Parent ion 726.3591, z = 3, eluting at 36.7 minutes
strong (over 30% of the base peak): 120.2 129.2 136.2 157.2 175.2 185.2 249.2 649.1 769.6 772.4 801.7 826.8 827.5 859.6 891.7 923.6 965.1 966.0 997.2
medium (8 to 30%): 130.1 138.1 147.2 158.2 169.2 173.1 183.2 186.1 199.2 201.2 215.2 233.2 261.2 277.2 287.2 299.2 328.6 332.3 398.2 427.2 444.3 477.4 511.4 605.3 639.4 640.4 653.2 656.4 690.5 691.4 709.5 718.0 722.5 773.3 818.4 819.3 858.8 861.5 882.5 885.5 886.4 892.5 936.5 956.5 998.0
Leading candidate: ALFEDSAM[Oxidation]SQQPTVPDRLR
Certainty: secure
Next best: none in contention
Calculated monoisotopic mass: 2176.0583 Da | Explained intensity: 35% | Backbone bonds with an ion: 10 of 18 | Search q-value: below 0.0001 | From protein: Trifunctional NAD biosynthesis/regulator protein NadR (nadR, P27278) | Residues: 107-125 | Species: Escherichia coli
Labelled peaks:
mz,ion
120.2,imm(F)
157.2,a2 or y1-H2O
185.2,b2
175.2,y1
923.6,y16++
801.7,y14++
649.1,y11++
997.2,y17++
639.4,y5-NH3
444.3,y3
936.5,b17-H2O++ or y8-NH3
477.4,y8++
722.5,y12++
332.3,b3
605.3,y10++
640.4,y5-NH3 13C
656.4,y5

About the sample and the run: The sample comes from Escherichia coli. Clinical Escherichia coli and Klebsiella pneumoniae isolates were profiled by whole genome sequencing, broth microdilution susceptibility testing and shotgun proteomics to see which antimicrobial resistance proteins can be detected by LC-MS/MS and explain resistance to beta-lactams, aminoglycosides and fluoroquinolones. Protein abundances, including porins, were compared between resistant and susceptible isolates. The sample: material: cell pellet; medium: Mueller-Hinton II broth; time: overnight culture. Peptides were generated by digestion with trypsin. How were the spectra acquired? On Orbitrap Fusion Lumos, using HCD. Low-resolution MS/MS; allow 0.5 m/z on fragment masses.